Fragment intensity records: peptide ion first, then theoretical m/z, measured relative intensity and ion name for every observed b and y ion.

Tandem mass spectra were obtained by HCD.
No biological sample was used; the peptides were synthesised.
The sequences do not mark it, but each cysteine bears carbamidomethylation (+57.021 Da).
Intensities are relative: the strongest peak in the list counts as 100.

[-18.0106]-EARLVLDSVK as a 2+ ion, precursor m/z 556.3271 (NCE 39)
peak 147.1128 100 (y1)
peak 779.4410 96 (b7)
peak 866.4730 51 (b8)
peak 551.3300 38 (b5)
peak 333.2133 29 (y3)
peak 246.1812 19 (y2)
peak 664.4141 15 (b6)
peak 339.1775 9 (b3)
peak 965.5414 9 (b9)
peak 452.2616 8 (b4)
peak 448.2402 6 (y4)
peak 561.3243 6 (y5)
peak 183.0764 3 (b2)
peak 660.3926 3 (y6)
peak 276.1686 2 (b5^2+)
peak 332.7107 2 (b6^2+)
peak 390.2242 2 (b7^2+)
peak 773.4767 2 (y7)
peak 433.7402 1 (b8^2+)

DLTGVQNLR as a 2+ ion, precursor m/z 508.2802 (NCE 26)
peak 787.4421 100 (y7)
peak 686.3944 82 (y6)
peak 530.3045 62 (y4)
peak 394.2247 60 (y7^2+)
peak 229.1183 40 (b2)
peak 629.3729 19 (y5)
peak 330.1660 14 (b3)
peak 402.2459 14 (y3)
peak 175.1190 7 (y1)
peak 387.1874 7 (b4)
peak 486.2558 6 (b5)
peak 288.2030 4 (y2)
peak 315.1901 4 (y5^2+)
peak 343.7008 2 (y6^2+)
peak 450.7667 1 (y8^2+)
peak 614.3144 1 (b6)

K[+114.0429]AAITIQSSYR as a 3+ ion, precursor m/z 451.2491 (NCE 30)
peak 512.2463 100 (y4)
peak 640.3049 96 (y5)
peak 599.3511 70 (b5)
peak 498.3035 25 (b4)
peak 425.2143 23 (y3)
peak 385.2194 21 (b3)
peak 175.1190 18 (y1)
peak 712.4352 17 (b6)
peak 338.1823 10 (y2)
peak 753.3890 10 (y6)
peak 314.1823 7 (b2)
peak 854.4366 5 (y7)
peak 300.1792 3 (b5^2+)
peak 256.6268 2 (y4^2+)
peak 320.6561 2 (y5^2+)
peak 377.1981 1 (y6^2+)
peak 967.5208 1 (y8)

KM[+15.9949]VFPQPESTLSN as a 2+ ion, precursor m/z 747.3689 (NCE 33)
peak 220.0928 100 (y2)
peak 522.2745 60 (b4)
peak 133.0608 58 (y1)
peak 375.2061 22 (b3)
peak 487.2442 18 (b8^2+)
peak 374.1965 17 (b6^2+)
peak 973.4811 17 (b8)
peak 1161.5609 13 (b10)
peak 333.1768 12 (y3)
peak 276.1376 11 (b2)
peak 972.4633 10 (y9)
peak 521.2566 9 (y5)
peak 422.7229 8 (b7^2+)
peak 619.3272 8 (b5)
peak 1060.5132 6 (b9)
peak 1274.6449 6 (b11)
peak 434.2245 4 (y4)
peak 530.7603 4 (b9^2+)
peak 681.3421 2 (b12^2+)
peak 1119.5317 2 (y10)

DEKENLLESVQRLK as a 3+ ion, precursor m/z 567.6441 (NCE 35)
peak 859.4996 100 (y7)
peak 730.4570 97 (y6)
peak 544.3566 63 (y4)
peak 616.2573 44 (b5)
peak 728.9277 32 (y12^2+)
peak 365.7321 28 (y6^2+)
peak 643.4250 28 (y5)
peak 664.8802 26 (y11^2+)
peak 430.2534 19 (y7^2+)
peak 147.1128 18 (y1)
peak 972.5837 16 (y8)
peak 245.0768 13 (b2)
peak 416.2980 13 (y3)
peak 486.7955 12 (y8^2+)
peak 322.2161 10 (y5^2+)
peak 502.2144 10 (b4)
peak 260.1969 7 (y2)
peak 365.1743 7 (b6^2+)
peak 600.3589 7 (y10^2+)
peak 373.1718 5 (b3)
peak 543.3375 5 (y9^2+)
peak 272.6819 4 (y4^2+)
peak 721.3677 4 (b12^2+)
peak 308.6323 3 (b5^2+)
peak 793.4490 3 (y13^2+)
peak 579.2878 2 (b10^2+)
peak 971.4680 2 (b8)
peak 1058.5000 2 (b9)
peak 1085.6677 2 (y9)
peak 777.9097 1 (b13^2+)
peak 1199.7107 1 (y10)

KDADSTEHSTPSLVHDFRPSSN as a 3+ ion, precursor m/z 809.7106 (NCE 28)
peak 480.2201 100 (y8^2+)
peak 959.4330 79 (y8)
peak 707.3471 64 (y6)
peak 678.3387 57 (y12^2+)
peak 822.3741 54 (y7)
peak 685.3151 36 (b13^2+)
peak 803.3788 32 (b15^2+)
peak 430.1932 29 (b4)
peak 840.9081 29 (y15^2+)
peak 860.8923 29 (b16^2+)
peak 628.7731 25 (b12^2+)
peak 1058.5013 25 (y9)
peak 486.2069 21 (b9^2+)
peak 529.7543 21 (y9^2+)
peak 734.8494 21 (b14^2+)
peak 772.3786 21 (y14^2+)
peak 999.4692 21 (y18^2+)
peak 133.0608 18 (y1)
peak 536.7307 18 (b10^2+)
peak 884.3745 18 (b8)
peak 1072.4541 18 (b10)
peak 1092.5012 18 (y20^2+)
peak 1150.0148 18 (y21^2+)
peak 1355.6703 18 (y12)
peak 244.1292 14 (b2)
peak 404.1776 14 (y4)
peak 747.3156 14 (b7)
peak 955.9532 11 (y17^2+)
peak 1012.4771 11 (b18^2+)
peak 315.1663 7 (b3)
peak 442.6909 7 (b8^2+)
peak 517.2253 7 (b5)
peak 560.2787 7 (y5)
peak 586.2964 7 (y10^2+)
peak 618.2729 7 (b6)
peak 728.8626 7 (y13^2+)
peak 905.4294 7 (y16^2+)
peak 1056.9827 7 (y19^2+)
peak 1468.6914 7 (b14)

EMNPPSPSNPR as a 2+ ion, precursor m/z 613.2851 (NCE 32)
peak 426.2221 100 (y8^2+)
peak 754.3842 50 (y7)
peak 851.4370 43 (y8)
peak 570.2994 23 (y5)
peak 377.6957 14 (y7^2+)
peak 657.3315 9 (y6)
peak 261.0904 7 (b2)
peak 272.1717 6 (y2)
peak 965.4799 6 (y9)
peak 375.1333 4 (b3)
peak 285.6534 3 (y5^2+)
peak 175.1190 2 (y1)
peak 483.2436 2 (y9^2+)
peak 473.2467 1 (y4)